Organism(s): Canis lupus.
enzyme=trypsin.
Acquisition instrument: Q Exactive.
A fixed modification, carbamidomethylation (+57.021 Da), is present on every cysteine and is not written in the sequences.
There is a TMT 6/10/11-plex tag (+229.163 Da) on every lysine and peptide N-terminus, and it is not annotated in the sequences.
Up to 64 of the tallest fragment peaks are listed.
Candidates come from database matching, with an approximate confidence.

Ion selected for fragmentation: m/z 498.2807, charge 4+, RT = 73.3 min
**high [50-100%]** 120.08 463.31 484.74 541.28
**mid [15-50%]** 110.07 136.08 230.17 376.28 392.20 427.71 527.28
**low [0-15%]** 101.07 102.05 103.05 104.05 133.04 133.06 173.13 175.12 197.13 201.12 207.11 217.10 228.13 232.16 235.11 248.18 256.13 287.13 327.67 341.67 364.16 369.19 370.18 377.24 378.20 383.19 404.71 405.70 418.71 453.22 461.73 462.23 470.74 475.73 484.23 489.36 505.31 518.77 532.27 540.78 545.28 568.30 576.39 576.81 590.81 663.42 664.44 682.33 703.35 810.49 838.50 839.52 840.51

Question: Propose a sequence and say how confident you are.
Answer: EADHTANLVFSLSK - 99%

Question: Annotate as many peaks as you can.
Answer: y1 = 376.28, y2 = 463.31, y2²⁺ = 232.16, y3 = 576.39, y4 = 663.42, y5 = 810.49, b3 = 545.28, b4 = 682.33, b4²⁺ = 341.67, b5²⁺ = 392.20, b6²⁺ = 427.71, b7²⁺ = 484.74, b8²⁺ = 541.28, b9²⁺ = 590.81, b5-H2O²⁺ = 383.19, b6-H2O²⁺ = 418.71, b7-H2O²⁺ = 475.73, b8-H2O²⁺ = 532.27, internal-SL-CO = 173.13, internal-SL = 201.12, internal-FS-CO = 207.11, internal-FS-H2O = 217.10, internal-NL = 228.13, internal-FS = 235.11, Imm-E = 102.05, Imm-H = 110.07, Imm-F = 120.08, cleaved tag = 230.17